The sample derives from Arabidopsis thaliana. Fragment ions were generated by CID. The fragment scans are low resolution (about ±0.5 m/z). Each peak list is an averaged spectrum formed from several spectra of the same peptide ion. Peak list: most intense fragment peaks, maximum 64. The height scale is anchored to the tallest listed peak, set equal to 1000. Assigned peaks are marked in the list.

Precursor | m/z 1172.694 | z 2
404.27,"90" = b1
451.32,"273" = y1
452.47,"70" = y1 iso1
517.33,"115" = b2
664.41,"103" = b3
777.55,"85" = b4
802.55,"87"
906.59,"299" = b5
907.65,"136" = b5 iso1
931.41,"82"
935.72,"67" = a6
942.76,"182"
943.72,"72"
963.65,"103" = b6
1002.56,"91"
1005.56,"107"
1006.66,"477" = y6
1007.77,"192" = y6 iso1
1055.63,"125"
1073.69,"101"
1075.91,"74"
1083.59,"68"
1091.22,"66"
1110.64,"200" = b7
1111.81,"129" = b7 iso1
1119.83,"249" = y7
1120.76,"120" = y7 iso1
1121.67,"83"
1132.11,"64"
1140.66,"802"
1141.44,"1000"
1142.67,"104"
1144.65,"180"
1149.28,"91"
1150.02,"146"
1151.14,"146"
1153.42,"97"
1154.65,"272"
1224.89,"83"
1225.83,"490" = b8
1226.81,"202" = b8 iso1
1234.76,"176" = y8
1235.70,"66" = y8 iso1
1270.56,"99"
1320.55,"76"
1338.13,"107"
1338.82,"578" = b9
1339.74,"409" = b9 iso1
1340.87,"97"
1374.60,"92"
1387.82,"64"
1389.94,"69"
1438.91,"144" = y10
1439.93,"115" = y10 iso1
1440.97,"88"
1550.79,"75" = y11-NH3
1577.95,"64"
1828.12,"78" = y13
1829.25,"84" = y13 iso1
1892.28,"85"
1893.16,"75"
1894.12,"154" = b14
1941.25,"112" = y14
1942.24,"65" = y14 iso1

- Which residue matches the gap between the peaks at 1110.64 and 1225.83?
  A gap of 115.19 fits aspartate (D), residue mass 115.03.

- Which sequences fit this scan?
  [iTRAQ8plex]-VIFLEGFDIPLM[Oxidation]VVK[iTRAQ8plex]
Match probability: 99%

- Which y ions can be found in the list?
  y1, y6, y7, y8, y10, y13 and y14.

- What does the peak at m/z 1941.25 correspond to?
  m/z 1941.25 corresponds to y14, i.e. the last 14 residues (IFLEGFDIPLMVVK), charge 1+.

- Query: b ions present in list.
  b1, b2, b3, b4, b5, b6, b7, b8, b9 and b14.